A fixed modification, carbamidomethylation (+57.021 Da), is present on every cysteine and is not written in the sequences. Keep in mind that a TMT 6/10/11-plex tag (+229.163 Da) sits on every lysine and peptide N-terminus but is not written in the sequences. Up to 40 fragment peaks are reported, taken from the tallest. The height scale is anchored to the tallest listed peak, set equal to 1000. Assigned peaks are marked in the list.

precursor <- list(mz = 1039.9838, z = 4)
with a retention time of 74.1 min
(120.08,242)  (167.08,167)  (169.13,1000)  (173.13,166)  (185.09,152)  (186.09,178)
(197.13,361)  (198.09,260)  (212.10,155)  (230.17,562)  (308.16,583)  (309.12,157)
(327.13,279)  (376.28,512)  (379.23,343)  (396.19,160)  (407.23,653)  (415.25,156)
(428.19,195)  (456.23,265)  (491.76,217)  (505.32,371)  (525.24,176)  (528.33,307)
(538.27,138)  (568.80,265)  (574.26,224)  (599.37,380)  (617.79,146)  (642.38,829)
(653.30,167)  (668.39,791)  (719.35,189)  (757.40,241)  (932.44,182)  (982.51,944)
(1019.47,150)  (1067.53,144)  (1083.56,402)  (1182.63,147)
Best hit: no confident match

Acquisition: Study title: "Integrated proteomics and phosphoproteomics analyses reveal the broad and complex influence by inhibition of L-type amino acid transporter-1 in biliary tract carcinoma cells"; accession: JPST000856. Taxonomy: Homo sapiens. Experimental condition: strain: KKU-100; material: biliary tract cancer cells; extract: IMAC phosphopeptide enrichment. Proteolysis was carried out with trypsin. What were the spectra measured on? Q Exactive.